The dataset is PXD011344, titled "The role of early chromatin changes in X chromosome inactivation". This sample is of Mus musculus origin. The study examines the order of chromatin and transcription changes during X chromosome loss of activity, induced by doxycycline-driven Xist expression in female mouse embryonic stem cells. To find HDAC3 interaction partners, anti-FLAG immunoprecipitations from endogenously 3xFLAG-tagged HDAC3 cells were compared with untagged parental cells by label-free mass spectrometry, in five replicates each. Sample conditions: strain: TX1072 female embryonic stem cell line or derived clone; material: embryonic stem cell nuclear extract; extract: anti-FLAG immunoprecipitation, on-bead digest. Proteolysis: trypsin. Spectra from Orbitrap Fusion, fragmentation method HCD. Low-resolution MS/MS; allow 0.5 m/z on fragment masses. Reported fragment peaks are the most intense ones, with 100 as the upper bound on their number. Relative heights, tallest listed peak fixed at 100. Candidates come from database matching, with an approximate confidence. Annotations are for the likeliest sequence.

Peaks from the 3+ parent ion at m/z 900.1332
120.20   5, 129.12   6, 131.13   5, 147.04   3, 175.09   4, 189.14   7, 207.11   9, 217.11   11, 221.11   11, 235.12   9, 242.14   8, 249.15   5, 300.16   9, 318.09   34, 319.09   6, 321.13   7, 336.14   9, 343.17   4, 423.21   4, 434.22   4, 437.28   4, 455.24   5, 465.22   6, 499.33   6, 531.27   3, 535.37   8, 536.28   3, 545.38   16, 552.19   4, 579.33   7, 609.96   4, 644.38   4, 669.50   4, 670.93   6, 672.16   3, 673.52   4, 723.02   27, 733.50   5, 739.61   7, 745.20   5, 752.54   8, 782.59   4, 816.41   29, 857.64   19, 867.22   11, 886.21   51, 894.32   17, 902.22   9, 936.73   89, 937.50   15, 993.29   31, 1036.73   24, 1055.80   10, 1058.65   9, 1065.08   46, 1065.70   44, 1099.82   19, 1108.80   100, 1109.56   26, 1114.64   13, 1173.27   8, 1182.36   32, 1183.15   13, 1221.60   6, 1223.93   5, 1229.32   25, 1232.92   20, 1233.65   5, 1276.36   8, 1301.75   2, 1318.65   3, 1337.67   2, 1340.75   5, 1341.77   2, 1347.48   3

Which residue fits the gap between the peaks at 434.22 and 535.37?
The peaks are 101.15 apart, matching threonine (T) with residue mass 101.05.

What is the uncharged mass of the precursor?
Neutral mass: 2697.378 Da; formula: (m/z − 1.00728) × 3.

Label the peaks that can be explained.
y21++ = 1108.80 | y17++ = 936.73 | y16++ = 886.21 | y20++ = 1065.08 | b3-H2O+ or y6++ = 318.09 | y22++ = 1182.36 | y18++ = 993.29 | y19++ = 1036.73 | y23++ = 1232.92 | y15++ = 857.64 | y21-H2O++ = 1099.82 | prec-H2O+++ = 894.32 | b2-H2O+ or y2-NH3+ = 217.11 | a2+ = 207.11 | b3+ = 336.14 | b2+ = 235.12 | b4++ = 242.14 | y24++ = 1276.36 | y13++ = 752.54 | y5+ = 535.37 | y3+ = 321.13 | y1-H2O+ = 129.12 | b4-H2O+ = 465.22 | y11-H2O+ = 1221.60 | y12+ = 1340.75 | a4+ = 455.24 | y4+ = 434.22 | y5+ isotope = 536.28 | y1+ = 147.04 | y12+ isotope = 1341.77

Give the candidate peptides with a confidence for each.
  FSTFSGSITGPLYTHRQPSVTISSK (confidence 99%)

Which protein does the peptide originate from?
Neurofilament medium polypeptide (Nefm, P08553), residues 410 to 434.

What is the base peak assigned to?
m/z 1108.80 is y21++: the last 21 residues (SGSITGPLYTHRQPSVTISSK), charge 2+.

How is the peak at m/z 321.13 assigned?
m/z: 321.13 | Ion: y3+ | Description: the last 3 residues (SSK), charge 1+